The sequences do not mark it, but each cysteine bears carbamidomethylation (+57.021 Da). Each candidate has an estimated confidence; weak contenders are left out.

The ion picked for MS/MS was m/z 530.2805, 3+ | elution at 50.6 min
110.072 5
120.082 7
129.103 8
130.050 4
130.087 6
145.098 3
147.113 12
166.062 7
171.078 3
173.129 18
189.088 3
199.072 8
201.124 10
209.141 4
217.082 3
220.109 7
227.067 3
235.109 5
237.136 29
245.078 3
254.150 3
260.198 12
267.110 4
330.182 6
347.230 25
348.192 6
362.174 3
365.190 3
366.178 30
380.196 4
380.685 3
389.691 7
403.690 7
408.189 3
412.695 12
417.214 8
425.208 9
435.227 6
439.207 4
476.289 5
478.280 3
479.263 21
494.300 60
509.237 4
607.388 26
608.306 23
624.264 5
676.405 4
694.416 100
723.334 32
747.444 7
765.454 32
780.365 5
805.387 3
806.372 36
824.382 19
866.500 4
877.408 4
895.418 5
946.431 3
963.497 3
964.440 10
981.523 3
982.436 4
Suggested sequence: VHQ[Deamidated]LEDTASIFSLK (99%)
Mods: deamidation on Q3
Elemental formula: C71H113N17O24
Error: +3.3 ppm
Share of listed intensity explained: 88%
Cleavages seen: 12 of 13
Source protein: Cyclin-dependent kinase 18 (CDK18, Q07002)
Protein positions: 432-445
Taxon: Homo sapiens
Residues the ladder does not order: V1-H2
Peak identities:
110.072 5 imm. H
120.082 7 imm. F
129.103 8 y1-H2O
130.050 4 n/a
130.087 6 y1-NH3
145.098 3 n/a
147.113 12 y1
166.062 7 n/a
171.078 3 n/a
173.129 18 internal SI-CO
189.088 3 internal DT-CO
199.072 8 internal DT-H2O
201.124 10 internal SI
209.141 4 a2
217.082 3 internal DT
220.109 7 n/a
227.067 3 internal ED-H2O
235.109 5 internal FS
237.136 29 b2
245.078 3 internal ED
254.150 3 n/a
260.198 12 y2
267.110 4 internal HQ[Deamidated]
330.182 6 internal SIF-H2O
347.230 25 y3
348.192 6 internal SIF
362.174 3 b6 2+
365.190 3 n/a
366.178 30 b3
380.196 4 internal HQ[Deamidated]L
380.685 3 n/a
389.691 7 n/a
403.690 7 b7-H2O 2+
408.189 3 n/a
412.695 12 b7 2+
417.214 8 n/a
425.208 9 n/a
435.227 6 internal SIFS
439.207 4 b8-H2O 2+
476.289 5 y4-H2O
478.280 3 n/a
479.263 21 b4
494.300 60 y4
509.237 4 internal HQ[Deamidated]LE
607.388 26 y5
608.306 23 b5
624.264 5 n/a
676.405 4 y6-H2O
694.416 100 y6
723.334 32 b6
747.444 7 y7-H2O
765.454 32 y7
780.365 5 n/a
805.387 3 n/a
806.372 36 b7-H2O
824.382 19 b7
866.500 4 y8
877.408 4 b8-H2O
895.418 5 b8
946.431 3 n/a
963.497 3 n/a
964.440 10 b9-H2O
981.523 3 y9
982.436 4 n/a

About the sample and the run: The material is from Homo sapiens. Proteolysis: trypsin. Fragmentation = HCD.